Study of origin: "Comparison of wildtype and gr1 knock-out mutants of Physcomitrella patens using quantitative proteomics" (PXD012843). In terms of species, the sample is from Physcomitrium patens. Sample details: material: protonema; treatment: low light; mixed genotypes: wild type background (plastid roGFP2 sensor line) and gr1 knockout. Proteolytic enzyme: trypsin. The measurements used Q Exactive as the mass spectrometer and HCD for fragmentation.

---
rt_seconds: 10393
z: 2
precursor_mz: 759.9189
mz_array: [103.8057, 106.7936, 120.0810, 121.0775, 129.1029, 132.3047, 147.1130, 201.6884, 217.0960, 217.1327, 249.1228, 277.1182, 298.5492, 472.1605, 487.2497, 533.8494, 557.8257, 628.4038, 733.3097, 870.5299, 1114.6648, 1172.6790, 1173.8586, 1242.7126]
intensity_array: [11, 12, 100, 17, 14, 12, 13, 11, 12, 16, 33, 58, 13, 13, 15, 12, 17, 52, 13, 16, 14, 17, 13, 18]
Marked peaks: 120.08: immonium F; 129.10: y1-H2O; 147.11: y1; 249.12: a2; 277.12: b2; 557.83: y10++; 628.40: y6; 870.53: y8; 1242.71: y12
Peptide matches:
1. FEAGPFELPIASIK | 90%
Mods: none
Formula: C73H111N15O20
Precursor mass error: +6.8 ppm
Cleavages seen: 5 of 13
Protein match: NAD(P)-binding domain-containing protein (LOC112278073, A9RF95)
Protein positions: 414-427
Organism: Physcomitrium patens
Stretches of unproven order: F1-E2, A3-G4, P5-F6, E7-L8, P9-I13